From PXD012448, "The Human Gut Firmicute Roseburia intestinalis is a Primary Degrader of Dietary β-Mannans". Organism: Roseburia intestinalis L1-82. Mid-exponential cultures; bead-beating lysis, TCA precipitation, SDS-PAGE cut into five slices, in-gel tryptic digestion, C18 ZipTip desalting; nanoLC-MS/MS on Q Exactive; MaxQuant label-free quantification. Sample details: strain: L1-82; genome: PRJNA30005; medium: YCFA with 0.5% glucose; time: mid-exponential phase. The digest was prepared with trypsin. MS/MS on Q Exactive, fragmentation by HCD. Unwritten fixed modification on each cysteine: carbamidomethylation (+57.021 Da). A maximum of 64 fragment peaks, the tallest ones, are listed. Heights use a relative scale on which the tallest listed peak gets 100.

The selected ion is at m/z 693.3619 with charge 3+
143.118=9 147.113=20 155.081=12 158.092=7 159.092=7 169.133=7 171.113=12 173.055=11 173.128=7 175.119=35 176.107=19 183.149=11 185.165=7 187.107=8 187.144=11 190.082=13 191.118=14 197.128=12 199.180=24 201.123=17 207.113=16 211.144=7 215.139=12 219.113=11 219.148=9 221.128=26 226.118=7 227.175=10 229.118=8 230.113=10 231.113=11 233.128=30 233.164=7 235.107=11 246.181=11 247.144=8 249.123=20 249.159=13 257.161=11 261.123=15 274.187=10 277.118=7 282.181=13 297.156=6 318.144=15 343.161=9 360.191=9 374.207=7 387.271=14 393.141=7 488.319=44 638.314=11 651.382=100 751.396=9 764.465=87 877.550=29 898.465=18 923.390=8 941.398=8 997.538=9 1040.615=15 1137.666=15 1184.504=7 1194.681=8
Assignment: FTSFEGNTGPYILYTIVR
Match probability: 99%
Chemical formula: C98H144N22O28
Matched intensity: 64%
Bonds covered: 11 of 17
Organism: Roseburia intestinalis
Fragment assignments: 175.119 -> y1 | 274.187 -> y2 | 387.271 -> y3 | 488.319 -> y4 | 651.382 -> y5 | 764.465 -> y6 | 877.550 -> y7 | 1040.615 -> y8 | 1137.666 -> y9 | 1194.681 -> y10 | 249.123 -> b2 | 941.398 -> b9 | 158.092 -> y1-NH3 | 257.161 -> y2-NH3 | 231.113 -> b2-H2O | 318.144 -> b3-H2O | 923.390 -> b9-H2O | 221.128 -> a2 | 155.081 -> int(GP) | 187.144 -> int(TI-CO) | 197.128 -> int(TI-H2O) | 199.180 -> int(IL-CO) | 207.113 -> int(SF-CO) | 215.139 -> int(TI) | 227.175 -> int(IL) | 233.128 -> int(PY-CO) | 235.107 -> int(SF) | 261.123 -> int(PY) | 277.118 -> int(FE) | 374.207 -> int(PYI)